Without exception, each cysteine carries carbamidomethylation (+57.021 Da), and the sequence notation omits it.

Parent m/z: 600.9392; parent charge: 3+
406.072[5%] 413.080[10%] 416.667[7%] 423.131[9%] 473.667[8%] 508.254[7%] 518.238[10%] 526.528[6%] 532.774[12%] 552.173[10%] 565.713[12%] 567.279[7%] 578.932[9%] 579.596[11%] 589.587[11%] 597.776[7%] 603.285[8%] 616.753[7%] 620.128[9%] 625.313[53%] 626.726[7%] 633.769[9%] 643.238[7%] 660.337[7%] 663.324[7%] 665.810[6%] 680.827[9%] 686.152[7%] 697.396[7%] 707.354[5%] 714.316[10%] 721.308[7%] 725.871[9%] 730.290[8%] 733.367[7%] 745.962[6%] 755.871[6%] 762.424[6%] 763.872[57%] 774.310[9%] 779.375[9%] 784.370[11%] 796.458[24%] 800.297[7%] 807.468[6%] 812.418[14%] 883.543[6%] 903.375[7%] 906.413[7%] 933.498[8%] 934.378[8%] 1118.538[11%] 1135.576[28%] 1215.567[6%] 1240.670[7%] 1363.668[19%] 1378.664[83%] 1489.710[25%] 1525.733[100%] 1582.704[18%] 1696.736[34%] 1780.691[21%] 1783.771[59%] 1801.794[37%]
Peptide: DCFENAMHVQSAVHR [high, 99%]
PTMs: only the fixed ones
Chemical formula: C74H113N25O24S2
Monoisotopic mass: 1799.7832 Da
Mass error: +7.0 ppm
Matched intensity: 33%
Neutral mass: 1799.796 Da
Order taken from the database: D1-C2, H8-R15
Peak identities: 933.50 y_8, 532.77 y_9++, 1135.58 y_10, 625.31 y_11++, 1378.66 y_12, 1525.73 y_13, 423.13 b_3, 552.17 b_4, 1118.54 y_10-NH3, 680.83 y_12-H2O++

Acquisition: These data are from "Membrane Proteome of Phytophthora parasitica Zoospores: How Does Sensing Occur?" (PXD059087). Sample species: Phytophthora nicotianae. Sample conditions: material: zoospore cell body membrane fraction; time: zoospore stage; medium: V8 liquid medium, then 2% water agar for 7 days, zoospores released in water; extract: membrane-enriched (Mem-PER), SDS-PAGE gel band in-gel tryptic digest. Proteins were proteolysed with trypsin. Instrument of acquisition: timsTOF Pro.